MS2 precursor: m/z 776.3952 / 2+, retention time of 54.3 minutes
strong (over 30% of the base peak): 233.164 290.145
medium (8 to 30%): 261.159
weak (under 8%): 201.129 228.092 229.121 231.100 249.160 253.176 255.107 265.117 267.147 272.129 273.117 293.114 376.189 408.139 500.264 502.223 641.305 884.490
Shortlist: {"FIYEDLIRPDDR": 0.90}
Calculated monoisotopic mass: 1550.7729 Da
Precursor mass error: +1.9 ppm
Bond coverage: 5 of 11
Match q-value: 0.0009
Protein's organism: Felis catus
Annotated peaks: 290.145 = y2 +DR; 502.223 = y4 +PD; 884.490 = y7 +LIR; 500.264 = y8 2+ +D; 261.159 = b2 +FI; 273.117 = y2-NH3; 641.305 = y5-NH3; 233.164 = a2; 265.117 = internal YE-CO; 293.114 = internal YE; 408.139 = internal YED

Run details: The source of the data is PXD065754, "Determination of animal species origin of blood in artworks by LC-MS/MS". Conditions of this sample: extract: tryptic peptide digest. Cleaved with trypsin. Instrument used: timsTOF HT.